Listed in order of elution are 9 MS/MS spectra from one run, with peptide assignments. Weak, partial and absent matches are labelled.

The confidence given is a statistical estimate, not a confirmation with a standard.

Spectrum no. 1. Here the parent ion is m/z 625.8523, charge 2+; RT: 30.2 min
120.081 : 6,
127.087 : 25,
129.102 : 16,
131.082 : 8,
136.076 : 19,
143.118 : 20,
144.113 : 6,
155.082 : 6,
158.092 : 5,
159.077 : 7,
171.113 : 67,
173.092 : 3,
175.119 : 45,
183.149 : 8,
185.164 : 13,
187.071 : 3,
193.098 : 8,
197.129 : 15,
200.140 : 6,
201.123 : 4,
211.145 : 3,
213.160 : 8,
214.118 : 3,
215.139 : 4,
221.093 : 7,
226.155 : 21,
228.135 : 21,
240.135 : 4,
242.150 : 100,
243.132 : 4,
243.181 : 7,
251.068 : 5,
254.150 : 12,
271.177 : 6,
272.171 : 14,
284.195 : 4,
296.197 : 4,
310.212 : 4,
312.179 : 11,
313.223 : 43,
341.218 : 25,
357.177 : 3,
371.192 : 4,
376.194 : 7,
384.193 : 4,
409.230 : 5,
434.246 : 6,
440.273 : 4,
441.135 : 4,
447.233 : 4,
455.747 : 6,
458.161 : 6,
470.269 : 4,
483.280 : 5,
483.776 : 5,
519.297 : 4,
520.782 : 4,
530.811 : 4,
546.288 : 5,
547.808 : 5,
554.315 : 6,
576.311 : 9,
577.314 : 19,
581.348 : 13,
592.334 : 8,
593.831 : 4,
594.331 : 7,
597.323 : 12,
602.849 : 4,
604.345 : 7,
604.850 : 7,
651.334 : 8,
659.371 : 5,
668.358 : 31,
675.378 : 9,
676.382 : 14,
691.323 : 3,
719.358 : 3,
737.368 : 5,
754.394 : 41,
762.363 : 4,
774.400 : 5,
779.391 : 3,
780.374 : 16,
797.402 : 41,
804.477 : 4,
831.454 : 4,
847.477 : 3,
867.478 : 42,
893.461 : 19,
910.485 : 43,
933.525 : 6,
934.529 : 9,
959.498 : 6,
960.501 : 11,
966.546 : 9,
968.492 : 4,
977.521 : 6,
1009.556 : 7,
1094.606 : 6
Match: LGAVIEANK(+43.01)HR (prob. 90%)
Monoisotopic mass: 1249.6891 Da
Error: +0.7 ppm
Bonds covered: 9 of 10
From protein: DM10 domain-containing protein (PTSG_01492, F2U0H9)
Precursor neutral mass: 1249.690 Da
Assignments: 175.119: y1; 312.179: y2; 483.280: y3; 597.323: y4; 668.358: y5; 797.402: y6; 910.485: y7; 455.747: y7++; 1009.556: y8; 171.113: b2; 242.150: b3; 341.218: b4; 470.269: b9++; 158.092: y1-NH3; 651.334: y5-NH3; 779.391: y6-H2O; 780.374: y6-NH3; 893.461: y7-NH3; 447.233: y7-NH3++; 143.118: a2; 313.223: a4; 185.164: internal-VI-CO; 213.160: internal-VI; 215.139: internal-IE-CO; 228.135: internal-GAV; 243.132: internal-IE; 284.195: internal-AVI

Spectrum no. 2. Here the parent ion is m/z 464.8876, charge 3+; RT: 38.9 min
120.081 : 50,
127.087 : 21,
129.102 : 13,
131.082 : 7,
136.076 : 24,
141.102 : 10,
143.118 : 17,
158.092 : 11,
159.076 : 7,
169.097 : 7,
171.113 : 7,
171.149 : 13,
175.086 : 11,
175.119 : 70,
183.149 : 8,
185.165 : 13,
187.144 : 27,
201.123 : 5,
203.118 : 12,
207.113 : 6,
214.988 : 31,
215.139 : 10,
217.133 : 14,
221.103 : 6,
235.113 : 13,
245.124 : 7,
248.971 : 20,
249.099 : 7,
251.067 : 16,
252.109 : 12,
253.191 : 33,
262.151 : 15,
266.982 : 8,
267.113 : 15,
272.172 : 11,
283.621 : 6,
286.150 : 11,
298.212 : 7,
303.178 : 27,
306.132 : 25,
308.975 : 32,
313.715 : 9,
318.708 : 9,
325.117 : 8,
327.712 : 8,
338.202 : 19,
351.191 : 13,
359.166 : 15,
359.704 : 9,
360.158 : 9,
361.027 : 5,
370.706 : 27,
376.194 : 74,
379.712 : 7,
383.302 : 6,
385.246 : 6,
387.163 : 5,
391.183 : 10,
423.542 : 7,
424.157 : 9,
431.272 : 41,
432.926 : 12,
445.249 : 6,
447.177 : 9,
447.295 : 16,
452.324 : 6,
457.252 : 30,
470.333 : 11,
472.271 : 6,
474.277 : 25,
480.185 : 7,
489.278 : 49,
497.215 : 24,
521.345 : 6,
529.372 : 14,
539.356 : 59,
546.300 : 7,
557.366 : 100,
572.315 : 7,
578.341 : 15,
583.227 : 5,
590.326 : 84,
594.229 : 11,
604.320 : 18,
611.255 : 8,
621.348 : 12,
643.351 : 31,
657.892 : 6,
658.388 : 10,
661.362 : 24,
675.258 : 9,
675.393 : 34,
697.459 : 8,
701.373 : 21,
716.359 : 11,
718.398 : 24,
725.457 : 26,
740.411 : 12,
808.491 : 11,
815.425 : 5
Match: M(+15.99)FEHNPFK(+43.01)QR (prob. 90%)
Monoisotopic mass: 1391.6405 Da
Error: +0.4 ppm
Bonds covered: 6 of 9
From protein: threonine--tRNA ligase (PTSG_08435, F2UJP0)
Precursor neutral mass: 1391.641 Da
Assignments: 175.119: y1; 303.178: y2; 474.277: y3; 621.348: y4; 718.398: y5; 359.704: y5++; 424.157: b3; 675.258: b5; 158.092: y1-NH3; 286.150: y2-NH3; 457.252: y3-NH3; 604.320: y4-NH3; 701.373: y5-NH3; 351.191: y5-NH3++; 815.425: y6-NH3; 360.158: b3-CH4SO; 497.215: b4-CH4SO; 611.255: b5-CH4SO; 267.113: a2; 120.081: imm F

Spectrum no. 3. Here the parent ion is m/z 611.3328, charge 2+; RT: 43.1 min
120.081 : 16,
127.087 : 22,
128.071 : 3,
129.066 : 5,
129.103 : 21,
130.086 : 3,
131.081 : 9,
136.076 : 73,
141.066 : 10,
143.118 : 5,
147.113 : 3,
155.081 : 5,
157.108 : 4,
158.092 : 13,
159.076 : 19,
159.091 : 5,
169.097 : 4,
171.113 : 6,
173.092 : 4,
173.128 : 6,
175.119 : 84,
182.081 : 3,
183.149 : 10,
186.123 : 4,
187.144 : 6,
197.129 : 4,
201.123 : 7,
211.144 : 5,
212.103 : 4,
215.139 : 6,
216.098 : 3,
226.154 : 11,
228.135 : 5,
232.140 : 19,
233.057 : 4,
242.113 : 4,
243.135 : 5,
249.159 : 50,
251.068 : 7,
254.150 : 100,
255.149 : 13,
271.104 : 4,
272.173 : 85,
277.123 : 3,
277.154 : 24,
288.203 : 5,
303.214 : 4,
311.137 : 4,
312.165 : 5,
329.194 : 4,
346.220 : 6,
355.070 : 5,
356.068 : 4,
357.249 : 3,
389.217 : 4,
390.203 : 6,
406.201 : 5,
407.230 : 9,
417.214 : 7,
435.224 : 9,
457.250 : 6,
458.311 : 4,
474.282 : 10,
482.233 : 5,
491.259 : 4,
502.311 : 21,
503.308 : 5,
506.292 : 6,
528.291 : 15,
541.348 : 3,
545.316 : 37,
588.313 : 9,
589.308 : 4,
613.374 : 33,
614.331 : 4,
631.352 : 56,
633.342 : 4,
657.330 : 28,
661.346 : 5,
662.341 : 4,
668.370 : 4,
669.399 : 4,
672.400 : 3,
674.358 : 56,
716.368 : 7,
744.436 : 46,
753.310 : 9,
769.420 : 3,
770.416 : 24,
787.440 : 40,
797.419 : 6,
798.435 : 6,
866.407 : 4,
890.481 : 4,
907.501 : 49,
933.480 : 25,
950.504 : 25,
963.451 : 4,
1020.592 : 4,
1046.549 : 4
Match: GTIYIEAQK(+43.01)R (prob. 90%)
Monoisotopic mass: 1220.6513 Da
Error: -0.2 ppm
Bonds covered: 8 of 9
From protein: Alanine aminotransferase (PTSG_06899, F2UF45)
Precursor neutral mass: 1220.651 Da
Assignments: 175.119: y1; 346.220: y2; 474.282: y3; 545.316: y4; 674.358: y5; 787.440: y6; 950.504: y7; 159.076: b2; 435.224: b4; 157.108: y1-H2O; 158.092: y1-NH3; 329.194: y2-NH3; 457.250: y3-NH3; 528.291: y4-NH3; 657.330: y5-NH3; 770.416: y6-NH3; 933.480: y7-NH3; 141.066: b2-H2O; 254.150: b3-H2O; 417.214: b4-H2O; 131.081: a2; 407.230: a4; 187.144: internal-TI-CO; 197.129: internal-TI-H2O; 215.139: internal-TI; 243.135: internal-IE; 249.159: internal-IY-CO; 277.154: internal-IY; 406.201: internal-YIE; 136.076: imm Y

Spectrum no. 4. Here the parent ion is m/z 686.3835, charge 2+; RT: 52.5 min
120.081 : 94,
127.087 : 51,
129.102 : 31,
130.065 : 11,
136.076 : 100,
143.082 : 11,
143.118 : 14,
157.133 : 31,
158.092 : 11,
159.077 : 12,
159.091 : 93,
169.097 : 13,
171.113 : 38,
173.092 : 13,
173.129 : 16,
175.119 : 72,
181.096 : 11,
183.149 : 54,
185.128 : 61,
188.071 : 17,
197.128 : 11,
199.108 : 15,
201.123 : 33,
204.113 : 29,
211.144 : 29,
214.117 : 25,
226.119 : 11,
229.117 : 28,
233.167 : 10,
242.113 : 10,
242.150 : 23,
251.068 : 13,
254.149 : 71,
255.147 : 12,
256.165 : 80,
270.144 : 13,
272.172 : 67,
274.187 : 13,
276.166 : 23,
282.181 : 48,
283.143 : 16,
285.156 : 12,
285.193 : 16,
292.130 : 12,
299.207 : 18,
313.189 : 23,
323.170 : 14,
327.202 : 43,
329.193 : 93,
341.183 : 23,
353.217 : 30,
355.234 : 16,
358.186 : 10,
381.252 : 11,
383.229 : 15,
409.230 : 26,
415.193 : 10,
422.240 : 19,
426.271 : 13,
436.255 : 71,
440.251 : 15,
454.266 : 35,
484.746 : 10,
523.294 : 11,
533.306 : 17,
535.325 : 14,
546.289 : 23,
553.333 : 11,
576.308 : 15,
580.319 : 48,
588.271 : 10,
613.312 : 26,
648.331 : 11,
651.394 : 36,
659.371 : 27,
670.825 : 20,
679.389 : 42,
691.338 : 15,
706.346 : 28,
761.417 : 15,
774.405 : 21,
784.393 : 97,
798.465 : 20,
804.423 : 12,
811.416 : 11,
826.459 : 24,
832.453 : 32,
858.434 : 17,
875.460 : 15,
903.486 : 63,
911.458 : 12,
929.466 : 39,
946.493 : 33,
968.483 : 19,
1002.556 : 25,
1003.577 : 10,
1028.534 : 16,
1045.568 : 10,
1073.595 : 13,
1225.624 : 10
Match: LAAAVAAIDK(+43.01)ETR (prob. 90%)
Monoisotopic mass: 1370.7518 Da
Error: +0.5 ppm
Bonds covered: 10 of 12
From protein: Radial spoke head protein 9 homolog (PTSG_01527, F2U0L6)
Precursor neutral mass: 1370.752 Da
Assignments: 175.119: y1; 276.166: y2; 576.308: y4; 691.338: y5; 804.423: y6; 875.460: y7; 946.493: y8; 1045.568: y9; 185.128: b2; 256.165: b3; 327.202: b4; 426.271: b5; 158.092: y1-NH3; 858.434: y7-NH3; 929.466: y8-NH3; 1028.534: y9-NH3; 157.133: a2; 299.207: a4

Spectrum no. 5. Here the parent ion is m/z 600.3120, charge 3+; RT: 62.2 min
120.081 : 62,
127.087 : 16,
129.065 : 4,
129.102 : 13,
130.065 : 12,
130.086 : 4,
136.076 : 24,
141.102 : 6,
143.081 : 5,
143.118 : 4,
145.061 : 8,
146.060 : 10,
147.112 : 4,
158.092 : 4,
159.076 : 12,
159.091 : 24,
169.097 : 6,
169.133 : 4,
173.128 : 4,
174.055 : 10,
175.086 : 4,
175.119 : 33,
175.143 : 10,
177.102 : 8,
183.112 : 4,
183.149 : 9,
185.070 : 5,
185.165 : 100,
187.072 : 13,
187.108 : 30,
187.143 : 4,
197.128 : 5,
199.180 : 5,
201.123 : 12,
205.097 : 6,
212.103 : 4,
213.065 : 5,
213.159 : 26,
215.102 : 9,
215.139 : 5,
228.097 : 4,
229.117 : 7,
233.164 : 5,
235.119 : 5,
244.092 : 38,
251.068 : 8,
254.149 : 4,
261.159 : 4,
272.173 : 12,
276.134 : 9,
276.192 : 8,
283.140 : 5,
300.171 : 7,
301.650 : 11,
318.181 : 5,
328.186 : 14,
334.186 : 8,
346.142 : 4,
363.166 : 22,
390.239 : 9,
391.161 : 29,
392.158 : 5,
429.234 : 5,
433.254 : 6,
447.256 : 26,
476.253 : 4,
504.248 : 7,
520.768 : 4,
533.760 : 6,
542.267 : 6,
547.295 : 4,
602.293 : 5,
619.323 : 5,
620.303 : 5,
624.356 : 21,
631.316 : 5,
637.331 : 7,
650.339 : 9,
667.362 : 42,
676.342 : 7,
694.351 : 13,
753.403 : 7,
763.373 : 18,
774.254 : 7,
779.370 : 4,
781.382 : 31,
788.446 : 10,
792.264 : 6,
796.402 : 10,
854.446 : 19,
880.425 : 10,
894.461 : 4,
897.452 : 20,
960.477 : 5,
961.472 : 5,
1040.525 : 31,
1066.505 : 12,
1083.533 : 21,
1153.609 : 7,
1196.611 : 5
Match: LVDAGFIWTEPHSK(+43.01)R (prob. 85%)
Monoisotopic mass: 1797.9162 Da
Error: -1.1 ppm
Bonds covered: 9 of 14
From protein: 60S ribosomal export protein NMD3 (PTSG_03185, F2U4G7)
Precursor neutral mass: 1797.914 Da
Assignments: 175.119: y1; 433.254: y3; 667.362: y5; 334.186: y5++; 796.402: y6; 897.452: y7; 1083.533: y8; 542.267: y8++; 1196.611: y9; 213.159: b2; 328.186: b3; 158.092: y1-NH3; 650.339: y5-NH3; 880.425: y7-NH3; 1066.505: y8-NH3; 533.760: y8-NH3++; 185.165: a2; 244.092: internal-DAG; 276.134: internal-AGF; 318.181: internal-GFI; 391.161: internal-DAGF; 120.081: imm F; 159.091: imm W

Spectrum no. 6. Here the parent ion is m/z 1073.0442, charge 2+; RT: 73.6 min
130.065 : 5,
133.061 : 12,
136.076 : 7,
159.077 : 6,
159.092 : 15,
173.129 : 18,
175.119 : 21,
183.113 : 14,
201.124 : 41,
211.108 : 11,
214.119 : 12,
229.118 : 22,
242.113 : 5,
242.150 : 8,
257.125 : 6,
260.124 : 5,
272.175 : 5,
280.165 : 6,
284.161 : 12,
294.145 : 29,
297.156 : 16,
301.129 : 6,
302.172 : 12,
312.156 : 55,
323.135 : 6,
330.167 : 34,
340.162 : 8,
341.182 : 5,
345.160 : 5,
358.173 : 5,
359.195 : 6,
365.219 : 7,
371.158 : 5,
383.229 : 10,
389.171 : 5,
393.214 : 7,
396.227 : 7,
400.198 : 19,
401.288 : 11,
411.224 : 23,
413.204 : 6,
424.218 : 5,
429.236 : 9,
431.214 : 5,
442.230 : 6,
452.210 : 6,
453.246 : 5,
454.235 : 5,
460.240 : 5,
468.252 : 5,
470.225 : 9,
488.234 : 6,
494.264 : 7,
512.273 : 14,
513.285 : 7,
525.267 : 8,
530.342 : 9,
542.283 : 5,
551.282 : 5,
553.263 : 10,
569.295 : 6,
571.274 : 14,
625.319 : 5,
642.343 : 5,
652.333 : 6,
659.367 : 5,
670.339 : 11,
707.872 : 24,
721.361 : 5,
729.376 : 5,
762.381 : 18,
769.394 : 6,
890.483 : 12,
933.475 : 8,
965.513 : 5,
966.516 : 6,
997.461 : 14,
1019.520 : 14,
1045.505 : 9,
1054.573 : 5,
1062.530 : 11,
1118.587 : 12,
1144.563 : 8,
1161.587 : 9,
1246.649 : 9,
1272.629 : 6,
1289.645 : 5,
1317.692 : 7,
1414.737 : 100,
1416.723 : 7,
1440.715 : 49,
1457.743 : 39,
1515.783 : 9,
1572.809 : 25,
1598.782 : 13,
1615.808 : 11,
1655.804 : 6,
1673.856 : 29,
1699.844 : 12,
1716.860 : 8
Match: unknown
Precursor neutral mass: 2144.074 Da

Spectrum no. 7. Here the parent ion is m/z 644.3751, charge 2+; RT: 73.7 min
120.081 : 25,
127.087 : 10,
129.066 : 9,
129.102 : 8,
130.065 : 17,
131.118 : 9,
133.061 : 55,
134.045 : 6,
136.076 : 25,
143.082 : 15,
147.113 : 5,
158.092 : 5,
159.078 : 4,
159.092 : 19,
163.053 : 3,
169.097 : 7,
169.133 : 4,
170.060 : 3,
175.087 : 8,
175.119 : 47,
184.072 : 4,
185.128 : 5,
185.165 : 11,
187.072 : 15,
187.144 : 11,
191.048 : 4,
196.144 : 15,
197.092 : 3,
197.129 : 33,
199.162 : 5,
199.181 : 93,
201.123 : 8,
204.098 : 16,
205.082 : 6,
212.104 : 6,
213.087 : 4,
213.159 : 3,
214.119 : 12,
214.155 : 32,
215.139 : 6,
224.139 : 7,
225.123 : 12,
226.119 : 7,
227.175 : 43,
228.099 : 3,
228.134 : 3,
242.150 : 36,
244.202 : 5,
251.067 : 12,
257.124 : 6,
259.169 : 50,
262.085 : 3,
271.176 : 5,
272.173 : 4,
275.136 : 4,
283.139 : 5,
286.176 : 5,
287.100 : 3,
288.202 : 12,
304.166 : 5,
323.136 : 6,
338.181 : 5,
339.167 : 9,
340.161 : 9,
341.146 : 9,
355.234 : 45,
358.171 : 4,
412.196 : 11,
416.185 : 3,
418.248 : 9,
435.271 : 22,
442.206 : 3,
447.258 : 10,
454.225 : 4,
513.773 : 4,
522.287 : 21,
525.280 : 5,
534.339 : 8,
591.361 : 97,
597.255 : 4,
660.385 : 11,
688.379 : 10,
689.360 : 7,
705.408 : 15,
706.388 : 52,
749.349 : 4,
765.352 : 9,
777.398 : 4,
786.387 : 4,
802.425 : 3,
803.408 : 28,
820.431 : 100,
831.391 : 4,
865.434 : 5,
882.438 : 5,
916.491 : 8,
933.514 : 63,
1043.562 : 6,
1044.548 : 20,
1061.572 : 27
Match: LLQINN(+0.98)GVFLR (prob. 98%)
Monoisotopic mass: 1286.7347 Da
Error: +0.8 ppm
Bonds covered: 9 of 10
From protein: Ribosomal protein L7 (PTSG_04333, F2U889)
Precursor neutral mass: 1286.736 Da
Assignments: 175.119: y1; 288.202: y2; 435.271: y3; 534.339: y4; 591.361: y5; 706.388: y6; 820.431: y7; 933.514: y8; 1061.572: y9; 227.175: b2; 355.234: b3; 158.092: y1-NH3; 271.176: y2-NH3; 418.248: y3-NH3; 689.360: y6-NH3; 803.408: y7-NH3; 916.491: y8-NH3; 1044.548: y9-NH3; 199.181: a2; 214.155: internal-LQ-CO; 228.134: internal-IN; 242.150: internal-LQ; 287.100: internal-NN(+0.98)G; 304.166: internal-GVF; 120.081: imm F

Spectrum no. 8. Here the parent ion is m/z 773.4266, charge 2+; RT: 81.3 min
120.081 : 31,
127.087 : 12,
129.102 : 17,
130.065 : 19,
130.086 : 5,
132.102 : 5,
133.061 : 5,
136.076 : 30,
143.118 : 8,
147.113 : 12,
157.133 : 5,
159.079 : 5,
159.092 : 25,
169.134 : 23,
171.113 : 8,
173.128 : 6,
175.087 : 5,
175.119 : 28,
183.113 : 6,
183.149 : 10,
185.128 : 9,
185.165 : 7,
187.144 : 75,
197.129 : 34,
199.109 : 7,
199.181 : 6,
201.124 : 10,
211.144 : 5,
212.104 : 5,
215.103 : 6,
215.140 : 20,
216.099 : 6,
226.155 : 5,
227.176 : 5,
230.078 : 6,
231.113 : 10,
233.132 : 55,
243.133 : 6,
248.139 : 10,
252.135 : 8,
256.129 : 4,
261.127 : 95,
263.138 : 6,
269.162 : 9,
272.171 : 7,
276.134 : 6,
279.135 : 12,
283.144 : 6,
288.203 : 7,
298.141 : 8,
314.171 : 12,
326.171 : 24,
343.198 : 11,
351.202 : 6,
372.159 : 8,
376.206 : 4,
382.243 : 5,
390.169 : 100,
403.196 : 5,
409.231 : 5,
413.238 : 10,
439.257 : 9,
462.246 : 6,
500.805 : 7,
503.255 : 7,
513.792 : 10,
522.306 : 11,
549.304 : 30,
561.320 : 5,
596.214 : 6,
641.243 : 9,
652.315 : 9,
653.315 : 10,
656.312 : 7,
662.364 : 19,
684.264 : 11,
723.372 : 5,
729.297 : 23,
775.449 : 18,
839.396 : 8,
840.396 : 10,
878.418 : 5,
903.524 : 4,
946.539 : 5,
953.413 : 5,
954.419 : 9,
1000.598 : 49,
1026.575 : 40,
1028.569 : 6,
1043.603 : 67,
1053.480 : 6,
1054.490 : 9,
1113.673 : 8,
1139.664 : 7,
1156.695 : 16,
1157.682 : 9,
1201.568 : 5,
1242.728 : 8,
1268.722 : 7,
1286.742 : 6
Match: M[+15.9949]LELPK[+43.0058]LTVCALR (prob. 40%)
Precursor neutral mass: 1544.839 Da
Assignments: 175.119: y1; 288.203: y2; 462.246: y4; 561.320: y5; 662.364: y6; 775.449: y7; 946.539: y8; 1043.603: y9; 522.306: y9++; 1156.695: y10; 261.127: b2; 390.169: b3; 503.255: b4; 1026.575: y9-NH3; 513.792: y9-NH3++; 1139.664: y10-NH3; 197.129: b2-CH4SO; 326.171: b3-CH4SO; 372.159: b3-H2O; 439.257: b4-CH4SO; 233.132: a2; 382.243: internal-LPK[+43.0058]

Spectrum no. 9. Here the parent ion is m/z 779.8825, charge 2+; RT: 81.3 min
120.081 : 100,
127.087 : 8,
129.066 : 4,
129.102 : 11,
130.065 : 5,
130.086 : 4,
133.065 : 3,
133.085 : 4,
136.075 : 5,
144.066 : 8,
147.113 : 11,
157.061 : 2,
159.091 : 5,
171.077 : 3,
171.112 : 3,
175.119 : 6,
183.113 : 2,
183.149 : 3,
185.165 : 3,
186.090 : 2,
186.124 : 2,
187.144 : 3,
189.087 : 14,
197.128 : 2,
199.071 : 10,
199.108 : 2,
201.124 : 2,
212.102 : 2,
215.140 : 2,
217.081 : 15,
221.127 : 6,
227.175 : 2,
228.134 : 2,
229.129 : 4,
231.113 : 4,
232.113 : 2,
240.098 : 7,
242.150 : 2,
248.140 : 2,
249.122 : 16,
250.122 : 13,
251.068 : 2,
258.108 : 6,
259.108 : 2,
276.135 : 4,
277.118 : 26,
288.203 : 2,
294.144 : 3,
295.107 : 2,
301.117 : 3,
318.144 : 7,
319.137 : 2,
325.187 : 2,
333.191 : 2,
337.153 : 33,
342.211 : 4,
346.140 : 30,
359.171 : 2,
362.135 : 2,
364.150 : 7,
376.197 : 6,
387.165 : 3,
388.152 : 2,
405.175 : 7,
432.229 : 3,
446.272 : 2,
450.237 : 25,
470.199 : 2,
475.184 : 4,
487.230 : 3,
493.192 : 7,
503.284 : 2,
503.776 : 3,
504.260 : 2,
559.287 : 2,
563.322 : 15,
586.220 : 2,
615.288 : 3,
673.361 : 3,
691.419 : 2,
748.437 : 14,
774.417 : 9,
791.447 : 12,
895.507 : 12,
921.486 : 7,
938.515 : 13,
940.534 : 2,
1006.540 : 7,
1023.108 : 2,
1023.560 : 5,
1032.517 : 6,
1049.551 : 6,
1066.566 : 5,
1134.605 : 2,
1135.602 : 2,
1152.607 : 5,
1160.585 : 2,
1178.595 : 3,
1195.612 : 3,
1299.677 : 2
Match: DTFEQFGK[+43.0058]ILSCK (prob. 40%)
Precursor neutral mass: 1557.750 Da
Assignments: 147.113: y1; 250.122: y2; 337.153: y3; 450.237: y4; 563.322: y5; 791.447: y7; 938.515: y8; 1066.566: y9; 1195.612: y10; 217.081: b2; 364.150: b3; 493.192: b4; 129.102: y1-H2O; 130.086: y1-NH3; 232.113: y2-H2O; 432.229: y4-H2O; 774.417: y7-NH3; 921.486: y8-NH3; 1049.551: y9-NH3; 1178.595: y10-NH3; 199.071: b2-H2O; 346.140: b3-H2O; 475.184: b4-H2O; 189.087: a2; 183.113: internal-LS-H2O; 201.124: internal-LS; 221.127: internal-TF-CO; 227.175: internal-IL; 229.129: internal-GK[+43.0058]; 231.113: internal-TF-H2O; 240.098: internal-EQ-H2O; 248.140: internal-QF-CO; 249.122: internal-TF; 258.108: internal-EQ; 259.108: internal-FE-H2O; 276.135: internal-QF; 277.118: internal-FE; 342.211: internal-GK[+43.0058]I; 376.197: internal-FGK[+43.0058]; 387.165: internal-FEQ-H2O; 405.175: internal-FEQ; 120.081: imm F

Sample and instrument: Enzymatic digestion was performed using trypsin.